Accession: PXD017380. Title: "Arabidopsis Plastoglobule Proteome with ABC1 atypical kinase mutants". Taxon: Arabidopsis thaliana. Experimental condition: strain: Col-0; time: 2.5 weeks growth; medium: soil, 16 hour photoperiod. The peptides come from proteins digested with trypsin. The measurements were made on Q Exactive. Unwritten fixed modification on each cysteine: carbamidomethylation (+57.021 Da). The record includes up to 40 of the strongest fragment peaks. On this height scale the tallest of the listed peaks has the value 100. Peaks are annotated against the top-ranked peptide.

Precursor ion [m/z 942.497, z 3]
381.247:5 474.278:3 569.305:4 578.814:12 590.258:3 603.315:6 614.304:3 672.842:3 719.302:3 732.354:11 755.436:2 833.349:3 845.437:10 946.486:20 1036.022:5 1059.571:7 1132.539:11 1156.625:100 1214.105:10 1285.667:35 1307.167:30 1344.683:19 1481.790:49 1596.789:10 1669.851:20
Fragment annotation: 381.25 = b4-H2O, 578.81 = y10++, 603.32 = y5, 672.84 = b12++, 732.35 = y6, 755.44 = b7, 845.44 = y7, 946.49 = y8, 1036.02 = y18++, 1059.57 = y9, 1156.63 = y10, 1214.11 = y21++, 1285.67 = y11, 1307.17 = y23++, 1344.68 = b12, 1481.79 = y13, 1669.85 = b15
Ranking:
1) VLSVLNEATCK[+14.0157]DPVEPLTLEEIADR	0.45
2) VLSVLNEATCKD[+14.0157]PVEPLTLEEIADR	0.40
Measured neutral mass: 2824.469 Da